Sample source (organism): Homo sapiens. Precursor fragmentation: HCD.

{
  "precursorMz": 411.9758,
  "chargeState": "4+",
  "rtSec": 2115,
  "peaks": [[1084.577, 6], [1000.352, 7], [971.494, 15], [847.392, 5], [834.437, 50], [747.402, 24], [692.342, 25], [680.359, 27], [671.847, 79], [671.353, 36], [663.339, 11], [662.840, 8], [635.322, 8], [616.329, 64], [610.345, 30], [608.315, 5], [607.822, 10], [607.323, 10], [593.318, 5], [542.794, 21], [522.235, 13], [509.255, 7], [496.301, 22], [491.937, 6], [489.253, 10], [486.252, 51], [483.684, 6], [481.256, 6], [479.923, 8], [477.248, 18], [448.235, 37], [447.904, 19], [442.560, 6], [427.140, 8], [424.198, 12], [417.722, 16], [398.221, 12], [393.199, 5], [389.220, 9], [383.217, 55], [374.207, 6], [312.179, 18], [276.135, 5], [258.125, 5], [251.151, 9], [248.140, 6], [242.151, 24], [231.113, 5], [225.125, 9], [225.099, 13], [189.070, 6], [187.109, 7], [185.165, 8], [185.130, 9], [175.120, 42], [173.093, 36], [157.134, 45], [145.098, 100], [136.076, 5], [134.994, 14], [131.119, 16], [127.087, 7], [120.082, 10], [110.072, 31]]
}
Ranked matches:
- TAIQFLHSHNIAHR | confident
Modifications: none
Chemical formula: C73H113N25O19
Mass error: +5.8 ppm
Species: Homo sapiens
Measured neutral mass: 1643.874 Da
Fragment matches:
110.072 imm(H)
120.082 imm(F)
145.098 a2
157.134 int AI-CO
173.093 b2
175.120 y1
185.130 int AI
225.099 int HS
242.151 int IQ
248.140 int QF-CO
251.151 int LH
276.135 int QF
312.179 y2
374.207 y6 2+
383.217 y3
389.220 int IQF
398.221 int FLH
417.722 y7 2+
477.248 y8-H2O 2+
486.252 y8 2+
496.301 y4
542.794 y9 2+
593.318 y5-NH3
607.323 y10-H2O 2+
607.822 y10-H2O 2+ M+1
610.345 y5
616.329 y10 2+
671.353 y11-H2O 2+
671.847 y11-NH3 2+
680.359 y11 2+
747.402 y6
834.437 y7
971.494 y8
1084.577 y9